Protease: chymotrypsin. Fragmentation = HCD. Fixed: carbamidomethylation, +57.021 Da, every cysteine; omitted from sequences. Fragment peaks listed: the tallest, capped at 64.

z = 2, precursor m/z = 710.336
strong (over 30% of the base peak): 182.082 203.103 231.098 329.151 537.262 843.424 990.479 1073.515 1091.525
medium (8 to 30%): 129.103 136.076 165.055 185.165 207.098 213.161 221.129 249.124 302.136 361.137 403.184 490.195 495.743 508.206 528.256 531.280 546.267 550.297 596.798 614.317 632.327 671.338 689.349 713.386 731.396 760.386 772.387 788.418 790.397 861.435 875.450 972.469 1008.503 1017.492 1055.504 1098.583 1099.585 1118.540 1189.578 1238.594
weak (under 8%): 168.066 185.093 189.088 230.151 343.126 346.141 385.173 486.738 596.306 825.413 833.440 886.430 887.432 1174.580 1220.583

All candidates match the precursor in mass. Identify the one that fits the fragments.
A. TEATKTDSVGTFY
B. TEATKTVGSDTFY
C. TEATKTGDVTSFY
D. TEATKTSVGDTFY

Which one? B, TEATKTVGSDTFY. b and y ion matches: 15 for A, 18 for B, 14 for C and 16 for D.

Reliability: secure
Explained peaks:
mz,ion
136.076,immonium Y
182.082,y1
203.103,a2
221.129,internal TF-CO
230.151,internal TK
231.098,b2
249.124,internal TF
302.136,b3
329.151,y2
361.137,internal GSDT
385.173,b4-H2O
403.184,b4
486.738,b10-H2O++
495.743,b10++
531.280,b5
537.262,b11-H2O++
546.267,b11++
614.317,b6-H2O
632.327,b6
713.386,b7-H2O
731.396,b7
788.418,b8
875.450,b9
972.469,b10-H2O
990.479,b10
1017.492,y9
1073.515,b11-H2O
1091.525,b11
1118.540,y10
1189.578,y11
1220.583,b12-H2O
1238.594,b12